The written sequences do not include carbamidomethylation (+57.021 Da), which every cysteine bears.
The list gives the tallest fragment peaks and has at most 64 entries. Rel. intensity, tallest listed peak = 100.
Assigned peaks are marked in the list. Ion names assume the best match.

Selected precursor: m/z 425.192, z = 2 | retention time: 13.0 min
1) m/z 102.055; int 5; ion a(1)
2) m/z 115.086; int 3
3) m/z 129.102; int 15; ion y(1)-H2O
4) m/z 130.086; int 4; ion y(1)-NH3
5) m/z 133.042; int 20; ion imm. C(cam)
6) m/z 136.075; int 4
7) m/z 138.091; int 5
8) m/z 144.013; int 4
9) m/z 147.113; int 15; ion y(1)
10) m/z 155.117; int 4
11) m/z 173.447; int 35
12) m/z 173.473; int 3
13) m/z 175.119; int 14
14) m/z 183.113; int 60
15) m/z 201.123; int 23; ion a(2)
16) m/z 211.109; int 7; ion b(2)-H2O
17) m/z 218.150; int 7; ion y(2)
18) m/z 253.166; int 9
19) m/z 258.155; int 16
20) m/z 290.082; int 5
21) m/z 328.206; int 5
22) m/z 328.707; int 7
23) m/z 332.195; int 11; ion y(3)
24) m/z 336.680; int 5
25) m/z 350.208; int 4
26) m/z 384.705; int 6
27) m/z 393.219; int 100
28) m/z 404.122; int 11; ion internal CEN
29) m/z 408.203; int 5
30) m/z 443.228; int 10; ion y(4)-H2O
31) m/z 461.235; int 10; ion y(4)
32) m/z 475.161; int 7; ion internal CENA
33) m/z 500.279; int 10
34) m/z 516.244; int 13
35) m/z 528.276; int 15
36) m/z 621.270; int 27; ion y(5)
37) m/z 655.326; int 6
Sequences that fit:
1. EVCENAK - high
PTMs: only the fixed ones; Chemical formula: C33H56N10O14S; Monoisotopic mass: 848.3698 Da; Cleavages seen: 5 of 6; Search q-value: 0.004

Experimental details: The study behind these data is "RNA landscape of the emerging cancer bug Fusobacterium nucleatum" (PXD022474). The sample comes from Fusobacterium nucleatum subsp. nucleatum ATCC 23726. Experimental condition: strain: ATCC 23726. Digested with trypsin. How were the spectra acquired? On Orbitrap Fusion, using HCD.